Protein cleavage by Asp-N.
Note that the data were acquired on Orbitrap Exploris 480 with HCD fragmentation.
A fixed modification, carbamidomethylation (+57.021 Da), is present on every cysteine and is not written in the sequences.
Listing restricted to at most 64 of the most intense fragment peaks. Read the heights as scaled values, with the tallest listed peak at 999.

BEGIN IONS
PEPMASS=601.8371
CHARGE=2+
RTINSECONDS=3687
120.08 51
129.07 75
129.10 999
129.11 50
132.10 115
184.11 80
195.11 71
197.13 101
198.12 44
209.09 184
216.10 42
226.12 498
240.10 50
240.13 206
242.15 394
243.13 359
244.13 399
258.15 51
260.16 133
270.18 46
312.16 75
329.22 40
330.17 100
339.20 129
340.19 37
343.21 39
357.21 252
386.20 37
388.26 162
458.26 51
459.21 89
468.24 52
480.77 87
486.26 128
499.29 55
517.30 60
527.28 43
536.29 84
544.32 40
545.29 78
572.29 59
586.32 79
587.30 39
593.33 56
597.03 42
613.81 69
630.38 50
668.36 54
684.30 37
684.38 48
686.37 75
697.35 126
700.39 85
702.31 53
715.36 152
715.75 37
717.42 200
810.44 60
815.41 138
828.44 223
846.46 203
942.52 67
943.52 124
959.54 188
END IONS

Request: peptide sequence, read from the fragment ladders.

At charge 2+, a precursor m/z of 601.8371 gives a neutral mass of 1201.660 Da.

For the y series, read from the C-terminus and start from water plus a proton (19.018):
y1 132.10: +113.08 = L/I
y2 260.16: +128.06 = Q
y3 388.26: +128.10 = K
y4 517.30: +129.04 = E
y5 630.38: +113.08 = L/I
y6 717.42: +87.04 = S
y7 846.46: +129.04 = E
y8 959.54: +113.08 = L/I
The last y ion falls 243.13 short of MH+, which corresponds to a gap that could be D + K, or R + S

From a start of one proton (1.007), the b ions read from the N-terminal end:
b2 244.13: +243.12 = a gap that could be D + K, or R + S
b3 357.21: +113.08 = L/I
b4 486.26: +129.05 = E
b6 686.37: +200.11 = a gap that could be L/I + S, or T + V
b7 815.41: +129.04 = E
b8 943.52: +128.11 = K
How far from the last b ion to MH+ minus water? 241.14 = a gap that could be L/I + Q

The steps fix <gap 243.12>LESLEKQL, where a mass stands for residues that they leave open. L stands for leucine or isoleucine, which have the same mass.

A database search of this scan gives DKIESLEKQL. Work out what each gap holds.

243.12 Da is DK, whose residues add up to 243.122.
Whole peptide: calculated 1201.655 Da, measured 1201.660.

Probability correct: 99%
Peaks accounted for:
* 226.12 = b2-H2O
* 244.13 = b2
* 242.15 = y2-H2O
* 243.13 = y2-NH3
* 357.21 = b3
* 828.44 = y7-H2O
* 240.13 = internal EK-H2O
* 846.46 = y7
* 717.42 = y6
* 959.54 = y8
* 388.26 = y3
* 815.41 = b7
* 260.16 = y2
* 339.20 = b3-H2O
* 486.26 = b4
* 943.52 = b8
* 132.10 = y1
* 330.17 = internal IES
* 459.21 = internal ESLE
* 700.39 = y6-NH3
* 536.29 = b9++
* 312.16 = internal IES-H2O
* 686.37 = b6
* 942.52 = y8-NH3
* 517.30 = y4
* 593.33 = precursor-NH3++
* 499.29 = y4-H2O
* 668.36 = b6-H2O
* 468.24 = b4-H2O
* 458.26 = a4
* 258.15 = internal EK
* 630.38 = y5
* 527.28 = b9-H2O++
* 544.32 = y9++
* 329.22 = a3
* 386.20 = internal EKQ
* 340.19 = b3-NH3